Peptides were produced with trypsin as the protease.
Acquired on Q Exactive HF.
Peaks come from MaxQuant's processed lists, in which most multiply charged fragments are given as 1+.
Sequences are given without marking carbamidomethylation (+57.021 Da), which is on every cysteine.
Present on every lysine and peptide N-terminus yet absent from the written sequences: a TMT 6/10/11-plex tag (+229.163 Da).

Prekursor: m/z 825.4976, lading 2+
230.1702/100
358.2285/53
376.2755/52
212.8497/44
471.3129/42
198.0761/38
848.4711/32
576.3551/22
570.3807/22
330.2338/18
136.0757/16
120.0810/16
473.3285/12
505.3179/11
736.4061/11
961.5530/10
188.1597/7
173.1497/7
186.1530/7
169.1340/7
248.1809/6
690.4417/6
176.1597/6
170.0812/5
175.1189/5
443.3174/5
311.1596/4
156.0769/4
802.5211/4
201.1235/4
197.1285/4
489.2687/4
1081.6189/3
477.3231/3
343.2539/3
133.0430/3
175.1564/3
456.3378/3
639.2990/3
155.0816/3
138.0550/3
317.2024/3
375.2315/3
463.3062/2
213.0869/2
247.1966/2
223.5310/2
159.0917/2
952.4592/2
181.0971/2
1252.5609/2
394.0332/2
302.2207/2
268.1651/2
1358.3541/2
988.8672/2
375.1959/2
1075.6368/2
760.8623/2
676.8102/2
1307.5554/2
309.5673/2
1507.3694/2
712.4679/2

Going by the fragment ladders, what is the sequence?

Precursor m/z 825.4976, charge 2+, neutral mass 1648.981 Da.

y ions read from the C-terminal end; the starting point is water plus a proton (19.018):
y1 376.2755: +357.2577 = K(+229.16)
y2 505.3179: +129.0424 = E
y3 576.3551: +71.0372 = A
y5 802.5211: +226.1660 = a mass that would fit L/I + L/I
Gap between the last y ion and the whole peptide (MH+): 847.47 = unidentified residues

From a start of one proton (1.007), the b ions read from the N-terminal end:
b1 358.2285: +357.2212 = Q with the terminal +229.16
b2 471.3129: +113.0844 = L/I
b3 570.3807: +99.0678 = V
b5 848.4711: +278.0904 = a mass that would fit D + Y, or F + M, or M + M(+15.99)
b6 961.5530: +113.0819 = L/I

From b 961.5530, y 576.3551 and the neutral mass: 113.09 = L/I

Reading, N- to C-terminus: QLV(278.0904 Da)LLAEK (unresolved stretches are given as masses). Any L could be I.

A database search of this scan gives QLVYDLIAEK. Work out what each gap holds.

278.0904 Da is YD, whose residues add up to 278.090.
Peptide mass: 1648.981 Da (calculated).

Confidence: 0.99
Fragment assignments:
y1+: 376.2755
y2+: 505.3179
y3+: 576.3551
y5+: 802.5211
b1+: 358.2285
b2+: 471.3129
b3+: 570.3807
b5+: 848.4711
b6+: 961.5530
a1+: 330.2338
a2+: 443.3174
Y immonium: 136.0757
whole tag: 230.1702